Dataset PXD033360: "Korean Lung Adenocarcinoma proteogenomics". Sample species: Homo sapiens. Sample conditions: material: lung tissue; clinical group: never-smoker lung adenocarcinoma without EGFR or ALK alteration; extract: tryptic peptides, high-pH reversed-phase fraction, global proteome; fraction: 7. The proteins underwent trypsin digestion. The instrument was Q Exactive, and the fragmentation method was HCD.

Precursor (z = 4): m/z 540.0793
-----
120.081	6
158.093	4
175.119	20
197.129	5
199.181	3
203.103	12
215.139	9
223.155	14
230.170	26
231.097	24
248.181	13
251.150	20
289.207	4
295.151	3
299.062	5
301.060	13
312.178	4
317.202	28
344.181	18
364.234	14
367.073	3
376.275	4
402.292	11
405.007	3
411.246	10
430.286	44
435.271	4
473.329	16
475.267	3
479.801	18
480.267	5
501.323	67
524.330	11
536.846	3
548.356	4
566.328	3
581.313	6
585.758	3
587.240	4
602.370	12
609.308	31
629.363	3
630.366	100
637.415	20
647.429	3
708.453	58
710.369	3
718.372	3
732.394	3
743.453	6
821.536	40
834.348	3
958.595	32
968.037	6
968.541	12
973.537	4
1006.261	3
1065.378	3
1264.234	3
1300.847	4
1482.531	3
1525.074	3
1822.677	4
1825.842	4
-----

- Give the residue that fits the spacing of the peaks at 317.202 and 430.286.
  The observed gap, 113.084, agrees with the residue mass of leucine or isoleucine (L/I), 113.084.

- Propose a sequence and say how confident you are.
  #1 [+229.1629]-SLAEITELIHIALLVHR - 99%

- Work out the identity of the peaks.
  y1 175.119, y2 312.178, y3 411.246, y4 524.330, y5 637.415, y6 708.453, y7 821.536, y8 958.595, y8 2+ 479.801, b1 317.202, b2 430.286, b3 501.323, b4 630.366, b5 743.453, b7 973.537, y1-NH3 158.093, y2-NH3 295.151, a1 289.207, a2 402.292, a3 473.329, a4 602.370, internal IT-H2O 197.129, internal TE-CO 203.103, internal IT 215.139, internal IH-CO 223.155, internal TE 231.097, internal IH 251.150, internal EIT 344.181, internal LIH 364.234, internal IHIA 435.271, cleaved tag 230.170

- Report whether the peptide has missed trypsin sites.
  No site was missed.